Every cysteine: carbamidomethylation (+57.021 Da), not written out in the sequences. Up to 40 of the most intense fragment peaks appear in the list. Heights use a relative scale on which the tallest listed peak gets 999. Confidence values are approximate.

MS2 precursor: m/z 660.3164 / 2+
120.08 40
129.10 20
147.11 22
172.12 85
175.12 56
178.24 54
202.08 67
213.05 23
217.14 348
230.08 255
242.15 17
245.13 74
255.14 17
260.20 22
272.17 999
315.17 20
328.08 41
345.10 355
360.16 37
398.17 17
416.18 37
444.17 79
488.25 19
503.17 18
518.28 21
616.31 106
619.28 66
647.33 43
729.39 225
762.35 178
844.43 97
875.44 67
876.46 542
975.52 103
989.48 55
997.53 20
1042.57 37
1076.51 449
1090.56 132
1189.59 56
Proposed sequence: NDDVFLQTDPR [99%]
Molecular formula: C56H86N16O21
Explained intensity: 63%
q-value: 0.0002
Source protein: PAN2-PAN3 deadenylation complex subunit PAN3 (LOC113505127, A0A7E5WRV6)
Residues: 193-203
Residues whose order the peaks leave open: N1-D2, T8-D9
Interpreted peaks: y2 (272.17) | y7 (876.46) | b3 (345.10) | b2 (230.08) | y6 (729.39) | y9 (1090.56) | y5 (616.31) | y8 (975.52) | b4 (444.17) | a2 (202.08) | y1 (175.12) | b3-NH3 (328.08) | imm F (120.08) | a4 (416.18) | b2-NH3 (213.05) | y4 (488.25) | LQ internal (242.15) | y2-NH3 (255.14)

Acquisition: Species listed for the study: Spodoptera frugiperda and Trichoplusia ni. The sample: strain: High Five; material: cells; extract: tryptic peptides, high pH reversed-phase prefractionated; method: MaxQuant Andromeda peak list, HCD FTMS. The protease used was trypsin. Fragment m/z values are singly charged equivalents where a charge could be assigned, and as recorded otherwise.